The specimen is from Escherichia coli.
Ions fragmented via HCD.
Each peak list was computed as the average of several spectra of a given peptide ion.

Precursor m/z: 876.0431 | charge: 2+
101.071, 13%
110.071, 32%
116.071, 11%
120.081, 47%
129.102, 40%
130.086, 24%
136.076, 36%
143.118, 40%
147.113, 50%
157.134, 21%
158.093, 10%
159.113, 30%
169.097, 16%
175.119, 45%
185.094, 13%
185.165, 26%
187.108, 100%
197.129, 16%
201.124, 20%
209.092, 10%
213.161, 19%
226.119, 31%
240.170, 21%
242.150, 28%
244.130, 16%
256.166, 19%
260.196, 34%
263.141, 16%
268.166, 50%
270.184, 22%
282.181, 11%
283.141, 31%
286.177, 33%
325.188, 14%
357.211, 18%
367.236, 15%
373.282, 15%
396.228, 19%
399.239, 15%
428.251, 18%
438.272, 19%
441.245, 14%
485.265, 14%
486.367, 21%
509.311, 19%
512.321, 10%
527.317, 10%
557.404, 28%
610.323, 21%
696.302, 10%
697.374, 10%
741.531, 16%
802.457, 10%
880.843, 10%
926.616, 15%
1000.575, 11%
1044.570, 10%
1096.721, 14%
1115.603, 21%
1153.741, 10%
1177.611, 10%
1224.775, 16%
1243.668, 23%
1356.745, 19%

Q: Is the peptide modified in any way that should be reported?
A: Modified: yes (oxidation on V1).

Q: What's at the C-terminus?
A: That is lysine (K).

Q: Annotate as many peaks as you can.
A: y1 +K = 147.11 | y2 +L = 260.20 | y3 +L = 373.28 | y4 +L = 486.37 | y5 +A = 557.40 | y7 +AL = 741.53 | y9 +GQ = 926.62 | y11 +GI = 1096.72 | y12 +G = 1153.74 | y13 +A = 1224.78 | b2 +V(+15.99)A = 187.11 | b3 +V = 286.18 | b6 +LGA = 527.32 | y1-H2O = 129.10 | y1-NH3 = 130.09 | b2-H2O = 169.10 | b3-H2O = 268.17 | b5-H2O = 438.27 | b6-H2O = 509.31 | a2 = 159.11 | internal-LGA = 242.15 | internal-ALA = 256.17 | internal-VLG = 270.18 | Q immonium = 101.07

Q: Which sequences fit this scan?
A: V(+15.99)AVLGAAGGIGQALALLLK
Assignment confidence: near certain